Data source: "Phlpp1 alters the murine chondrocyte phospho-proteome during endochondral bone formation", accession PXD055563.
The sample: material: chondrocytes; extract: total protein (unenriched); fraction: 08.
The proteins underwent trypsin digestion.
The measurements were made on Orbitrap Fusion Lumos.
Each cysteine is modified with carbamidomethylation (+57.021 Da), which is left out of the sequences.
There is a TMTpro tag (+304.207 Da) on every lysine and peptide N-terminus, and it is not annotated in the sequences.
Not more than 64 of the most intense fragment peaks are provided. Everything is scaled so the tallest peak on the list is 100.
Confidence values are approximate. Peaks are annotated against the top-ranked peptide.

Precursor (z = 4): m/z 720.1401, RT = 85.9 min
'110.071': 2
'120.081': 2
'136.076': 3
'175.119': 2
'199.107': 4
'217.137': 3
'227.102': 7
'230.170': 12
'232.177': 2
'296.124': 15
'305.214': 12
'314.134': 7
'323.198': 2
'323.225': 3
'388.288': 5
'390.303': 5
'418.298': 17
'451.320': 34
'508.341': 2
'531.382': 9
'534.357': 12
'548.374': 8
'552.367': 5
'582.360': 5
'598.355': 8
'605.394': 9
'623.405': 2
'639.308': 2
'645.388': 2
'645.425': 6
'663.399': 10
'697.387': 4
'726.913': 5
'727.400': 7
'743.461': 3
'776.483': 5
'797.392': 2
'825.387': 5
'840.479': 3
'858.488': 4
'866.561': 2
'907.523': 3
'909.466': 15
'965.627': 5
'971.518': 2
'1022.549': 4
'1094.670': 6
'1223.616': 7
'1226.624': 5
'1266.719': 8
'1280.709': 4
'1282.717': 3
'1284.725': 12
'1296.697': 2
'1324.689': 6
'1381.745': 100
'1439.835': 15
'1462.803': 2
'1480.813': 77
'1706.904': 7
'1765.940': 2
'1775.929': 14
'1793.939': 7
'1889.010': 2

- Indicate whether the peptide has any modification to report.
  Yes, the following: oxidation on M16.

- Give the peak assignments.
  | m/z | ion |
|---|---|
| 1381.75 | b(7) |
| 1480.81 | b(8) |
| 451.32 | y(1) |
| 296.12 | internal-PES-18 |
| 1775.93 | b(11)-18 |
| 305.21 | intact tag |
| 534.36 | y(2)-64 |
| 663.40 | y(3)-64 |
| 598.36 | y(2) |
| 1266.72 | b(6) |
| 727.40 | y(3) |
| 1793.94 | b(11) |
| 227.10 | internal-PE |
| 1706.90 | b(10) |
| 314.13 | internal-PES |
| 1094.67 | b(4) |
| 776.48 | y(4)-64 |
| 965.63 | b(3) |
| 199.11 | internal-PE-28 |
| 840.48 | y(4) |
| 907.52 | y(5)-64 |
| 1889.01 | b(12)-18 |
| 866.56 | b(2) |
| 971.52 | y(5) |
| 1462.80 | b(8)-18 |
| 1765.94 | a(11) |

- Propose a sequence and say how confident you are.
  KEVEGDDVPESIMLEM(ox)K [high]

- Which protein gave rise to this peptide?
  Heterogeneous nuclear ribonucleoprotein U-like protein 2 (Hnrnpul2, Q00PI9), residues 575 to 591.

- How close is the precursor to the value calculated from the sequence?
  The computed m/z is 720.1406; the error is therefore -0.7 ppm.

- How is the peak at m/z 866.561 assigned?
  Peak m/z 866.561 -> b(2): the first 2 residues (KE), charge 1+.